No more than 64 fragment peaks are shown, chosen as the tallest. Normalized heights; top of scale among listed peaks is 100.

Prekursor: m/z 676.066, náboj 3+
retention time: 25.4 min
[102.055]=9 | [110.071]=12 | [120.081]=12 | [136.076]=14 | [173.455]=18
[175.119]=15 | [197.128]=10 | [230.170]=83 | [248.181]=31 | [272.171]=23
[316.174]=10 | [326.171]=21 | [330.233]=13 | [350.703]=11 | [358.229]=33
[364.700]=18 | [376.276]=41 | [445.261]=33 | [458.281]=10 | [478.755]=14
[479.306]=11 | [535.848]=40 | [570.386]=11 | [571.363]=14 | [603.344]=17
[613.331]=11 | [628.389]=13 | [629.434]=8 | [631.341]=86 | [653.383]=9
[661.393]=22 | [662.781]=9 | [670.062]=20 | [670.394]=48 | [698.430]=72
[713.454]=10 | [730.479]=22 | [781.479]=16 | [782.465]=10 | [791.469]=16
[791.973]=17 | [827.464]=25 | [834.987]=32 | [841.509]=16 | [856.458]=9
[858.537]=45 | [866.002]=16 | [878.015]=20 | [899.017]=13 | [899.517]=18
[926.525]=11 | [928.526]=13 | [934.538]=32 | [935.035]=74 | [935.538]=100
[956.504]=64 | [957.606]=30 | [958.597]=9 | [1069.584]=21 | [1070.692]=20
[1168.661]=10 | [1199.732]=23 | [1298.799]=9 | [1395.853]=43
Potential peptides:
1. [TMT6plex]-LK[TMT6plex]EQLEWQLGPAR: probable
PTMs: a TMT 6/10/11-plex tag on the N-terminus and a TMT 6/10/11-plex tag on K2 | Elemental formula: C87[13C]8H154N22[15N]2O24 | Theoretical neutral mass: 2025.1777 Da | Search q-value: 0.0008 | Protein match: Microtubule cross-linking factor 1 (MTCL1, Q9Y4B5) | Location: 940-952 | Taxon: Homo sapiens | Observed mass: 2025.176 Da | Residues whose order the peaks leave open: L1-Q4, W7-A12
Explained peaks:
102.055: E immonium
175.119: y(1)
230.170: whole tag
478.755: y(8)^2+
479.306: b(4)^2+
535.848: b(5)^2+
670.062: prec-H2O^3+
670.394: prec-NH3^3+
827.464: y(7)
926.525: b(12)^2+
956.504: y(8)
957.606: b(4)
1069.584: y(9)
1070.692: b(5)
1199.732: b(6)

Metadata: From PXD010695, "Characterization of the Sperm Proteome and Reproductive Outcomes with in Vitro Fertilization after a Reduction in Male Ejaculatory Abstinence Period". Sample origin: Homo sapiens. Recorded for this sample: material: sperm from semen; clinical group: normal. Digestion of the proteins employed trypsin. Note that the data were acquired on Orbitrap Fusion with HCD fragmentation.